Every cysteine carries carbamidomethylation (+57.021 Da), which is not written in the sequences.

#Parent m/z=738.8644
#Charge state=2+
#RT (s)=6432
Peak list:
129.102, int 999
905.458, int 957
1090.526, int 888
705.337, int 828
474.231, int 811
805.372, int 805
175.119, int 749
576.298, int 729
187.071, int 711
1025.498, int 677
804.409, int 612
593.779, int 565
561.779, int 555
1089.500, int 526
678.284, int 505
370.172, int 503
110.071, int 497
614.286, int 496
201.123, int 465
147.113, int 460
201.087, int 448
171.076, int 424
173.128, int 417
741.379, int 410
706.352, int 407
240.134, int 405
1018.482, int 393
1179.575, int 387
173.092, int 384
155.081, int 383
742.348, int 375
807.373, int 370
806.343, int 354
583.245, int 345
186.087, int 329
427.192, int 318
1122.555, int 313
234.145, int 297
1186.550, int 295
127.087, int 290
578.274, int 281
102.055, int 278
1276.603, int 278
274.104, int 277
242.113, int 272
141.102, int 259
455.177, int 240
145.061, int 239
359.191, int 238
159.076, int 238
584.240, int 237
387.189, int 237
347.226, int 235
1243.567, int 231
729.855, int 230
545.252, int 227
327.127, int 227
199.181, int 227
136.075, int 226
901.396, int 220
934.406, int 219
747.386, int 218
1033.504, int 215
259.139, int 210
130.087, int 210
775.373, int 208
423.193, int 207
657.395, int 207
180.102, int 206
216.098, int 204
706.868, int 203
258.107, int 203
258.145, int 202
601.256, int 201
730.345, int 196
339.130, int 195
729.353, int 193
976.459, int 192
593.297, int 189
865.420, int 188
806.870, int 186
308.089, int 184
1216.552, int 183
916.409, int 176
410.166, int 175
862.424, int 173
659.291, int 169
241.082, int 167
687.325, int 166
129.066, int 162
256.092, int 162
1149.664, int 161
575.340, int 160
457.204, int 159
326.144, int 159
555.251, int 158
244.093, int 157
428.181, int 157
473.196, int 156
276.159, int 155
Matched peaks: 102.055 [imm. E], 129.102 [y1-18], 130.087 [y1-17], 147.113 [y1], 173.128 [a2], 201.123 [b2], 234.145 [y2], 240.134 [b3-18], 244.093 [int(GEG)], 256.092 [int(SGE-18)], 258.145 [b3], 274.104 [int(SGE)], 347.226 [y3], 359.191 [a4], 387.189 [b4], 555.251 [b6-17], 576.298 [y6], 687.325 [y7-18], 705.337 [y7], 729.855 [precursor-18^2+], 730.345 [precursor-17^2+], 804.409 [y8], 905.458 [y9], 1033.504 [y10], 1090.526 [y11], 1243.567 [b13], 1276.603 [y13]
Putative peptide: LSGEGQTVEGGDLSK (confidence 0.99)
PTMs: none
Elemental formula: C60H101N17O26
Calculated mass: 1475.7104 Da
Bond coverage: 11 of 14
Source protein: WD repeat-containing protein 37 (wdr37, A0A8M3AVV6)
Protein positions: 90-104
Organism: Danio rerio
Measured neutral mass: 1475.714 Da
Stretches of unproven order: L1-S2, G10-D12

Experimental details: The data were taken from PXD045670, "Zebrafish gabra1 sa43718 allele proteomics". This one is from Danio rerio. Sample details: material: whole brain homogenate. The sample was digested using trypsin. The measurements were made on Q Exactive.